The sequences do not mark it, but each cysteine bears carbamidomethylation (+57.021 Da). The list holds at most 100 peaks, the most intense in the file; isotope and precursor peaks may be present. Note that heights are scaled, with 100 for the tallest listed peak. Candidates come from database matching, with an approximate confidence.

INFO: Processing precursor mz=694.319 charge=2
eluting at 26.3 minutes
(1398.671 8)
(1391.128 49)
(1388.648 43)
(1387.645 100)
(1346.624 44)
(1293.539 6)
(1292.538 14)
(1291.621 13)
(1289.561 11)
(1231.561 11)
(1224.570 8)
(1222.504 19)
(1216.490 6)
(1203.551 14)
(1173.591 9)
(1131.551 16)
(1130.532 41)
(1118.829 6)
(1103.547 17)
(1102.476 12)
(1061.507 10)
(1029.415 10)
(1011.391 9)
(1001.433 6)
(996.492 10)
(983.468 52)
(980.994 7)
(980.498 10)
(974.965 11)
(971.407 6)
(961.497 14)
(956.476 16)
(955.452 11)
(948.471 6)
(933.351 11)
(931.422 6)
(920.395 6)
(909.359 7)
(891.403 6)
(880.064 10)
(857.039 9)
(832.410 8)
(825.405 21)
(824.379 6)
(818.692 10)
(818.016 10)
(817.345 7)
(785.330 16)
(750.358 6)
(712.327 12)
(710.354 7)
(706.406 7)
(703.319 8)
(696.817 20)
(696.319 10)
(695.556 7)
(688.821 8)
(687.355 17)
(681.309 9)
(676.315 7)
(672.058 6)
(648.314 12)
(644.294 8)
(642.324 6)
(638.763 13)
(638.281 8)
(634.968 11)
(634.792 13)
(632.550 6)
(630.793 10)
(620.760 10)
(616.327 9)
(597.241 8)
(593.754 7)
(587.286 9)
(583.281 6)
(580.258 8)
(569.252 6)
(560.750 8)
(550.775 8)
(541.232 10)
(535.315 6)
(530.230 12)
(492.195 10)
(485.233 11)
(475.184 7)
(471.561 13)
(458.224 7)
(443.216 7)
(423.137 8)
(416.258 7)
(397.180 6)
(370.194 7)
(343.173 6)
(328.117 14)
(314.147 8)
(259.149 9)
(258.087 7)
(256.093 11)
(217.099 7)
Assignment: no peptide assigned

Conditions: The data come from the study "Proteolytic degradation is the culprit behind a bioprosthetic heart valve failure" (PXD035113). The sample derives from Homo sapiens. Digestion of the proteins employed trypsin. Acquisition instrument: maXis.